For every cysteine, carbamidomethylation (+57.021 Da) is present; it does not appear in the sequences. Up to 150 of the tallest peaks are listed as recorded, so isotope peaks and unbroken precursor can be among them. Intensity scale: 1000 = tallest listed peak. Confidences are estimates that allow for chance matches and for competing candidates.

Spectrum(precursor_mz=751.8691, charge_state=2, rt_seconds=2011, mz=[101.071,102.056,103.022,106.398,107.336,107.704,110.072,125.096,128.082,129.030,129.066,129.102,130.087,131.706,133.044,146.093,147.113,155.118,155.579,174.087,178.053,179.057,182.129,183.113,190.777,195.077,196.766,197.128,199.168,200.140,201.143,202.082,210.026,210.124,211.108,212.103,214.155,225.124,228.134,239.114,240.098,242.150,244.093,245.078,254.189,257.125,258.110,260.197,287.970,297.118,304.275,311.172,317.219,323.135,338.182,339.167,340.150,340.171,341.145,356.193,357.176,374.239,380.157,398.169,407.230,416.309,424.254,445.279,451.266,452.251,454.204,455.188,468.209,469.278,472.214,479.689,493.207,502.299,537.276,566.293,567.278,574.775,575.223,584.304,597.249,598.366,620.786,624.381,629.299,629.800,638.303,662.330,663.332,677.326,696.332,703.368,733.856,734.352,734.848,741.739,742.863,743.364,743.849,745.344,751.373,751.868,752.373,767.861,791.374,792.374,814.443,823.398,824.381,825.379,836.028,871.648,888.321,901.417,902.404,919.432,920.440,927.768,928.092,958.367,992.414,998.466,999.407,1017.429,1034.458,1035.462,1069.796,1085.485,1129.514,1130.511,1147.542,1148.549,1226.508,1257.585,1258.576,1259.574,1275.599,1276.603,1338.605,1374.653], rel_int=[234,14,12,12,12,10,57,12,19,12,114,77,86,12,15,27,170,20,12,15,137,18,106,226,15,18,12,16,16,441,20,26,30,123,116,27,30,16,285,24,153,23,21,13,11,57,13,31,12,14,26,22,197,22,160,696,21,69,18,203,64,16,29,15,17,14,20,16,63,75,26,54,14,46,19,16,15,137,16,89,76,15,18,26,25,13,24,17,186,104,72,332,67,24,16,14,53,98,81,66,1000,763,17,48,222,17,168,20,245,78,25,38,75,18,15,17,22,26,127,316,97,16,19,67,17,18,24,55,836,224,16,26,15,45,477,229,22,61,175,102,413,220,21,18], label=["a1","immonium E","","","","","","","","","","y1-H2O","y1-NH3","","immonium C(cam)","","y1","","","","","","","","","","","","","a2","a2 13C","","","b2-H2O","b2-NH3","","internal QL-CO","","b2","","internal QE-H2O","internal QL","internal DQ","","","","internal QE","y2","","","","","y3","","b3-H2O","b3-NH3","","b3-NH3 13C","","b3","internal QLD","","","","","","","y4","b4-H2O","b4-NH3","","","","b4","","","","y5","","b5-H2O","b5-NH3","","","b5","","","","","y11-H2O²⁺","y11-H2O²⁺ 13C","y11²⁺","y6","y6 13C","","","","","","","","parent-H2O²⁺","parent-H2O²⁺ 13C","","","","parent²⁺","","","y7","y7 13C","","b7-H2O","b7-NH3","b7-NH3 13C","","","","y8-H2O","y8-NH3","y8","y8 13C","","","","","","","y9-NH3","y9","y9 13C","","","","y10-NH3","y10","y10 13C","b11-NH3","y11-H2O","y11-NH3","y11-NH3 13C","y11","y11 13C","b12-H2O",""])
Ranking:
* QVQLDQECGQGLK - high
Precursor mass error: +2.8 ppm
Cleavages seen: 11 of 12
Taxon: Homo sapiens
Order taken from the database: Q1-V2

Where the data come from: Organism(s): Homo sapiens. Conditions of this sample: strain: U2OS; material: cells; method: Q Exactive HF; fraction: F1. Proteolysis was carried out with trypsin. Dissociation method: HCD.